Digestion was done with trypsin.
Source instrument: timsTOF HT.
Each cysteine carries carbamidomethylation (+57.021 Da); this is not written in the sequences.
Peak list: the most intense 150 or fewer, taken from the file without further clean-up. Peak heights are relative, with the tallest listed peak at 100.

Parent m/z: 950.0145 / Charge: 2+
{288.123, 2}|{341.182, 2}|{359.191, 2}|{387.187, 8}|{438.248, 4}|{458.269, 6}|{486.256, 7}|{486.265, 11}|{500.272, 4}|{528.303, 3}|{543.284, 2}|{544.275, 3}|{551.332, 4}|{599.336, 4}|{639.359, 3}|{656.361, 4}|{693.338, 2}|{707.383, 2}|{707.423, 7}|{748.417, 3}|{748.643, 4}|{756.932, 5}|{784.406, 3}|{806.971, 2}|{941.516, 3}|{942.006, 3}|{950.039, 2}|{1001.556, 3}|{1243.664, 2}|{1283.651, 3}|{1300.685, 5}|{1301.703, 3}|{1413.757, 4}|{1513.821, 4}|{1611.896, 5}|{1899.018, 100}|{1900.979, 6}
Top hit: ASEVVIGGANFFGVLGHPK (near certain)
Molecular formula: C88H135N23O24; Calculated mass: 1898.0050 Da; Precursor neutral mass: 1898.014 Da
Fragment matches: b3 (288.123) | a4 (359.191) | b4 (387.187) | y4 (438.248) | b5 (486.256) | y5 (551.332) | b6 (599.336) | b7 (656.361) | y14^2+ (707.383) | y7 (707.423) | y15-NH3^2+ (748.417) | y15^2+ (756.932) | b9 (784.406) | y9 (1001.556) | y12 (1243.664) | y13-NH3 (1283.651) | y13 (1300.685) | y14 (1413.757) | y16 (1611.896) | parent (1899.018)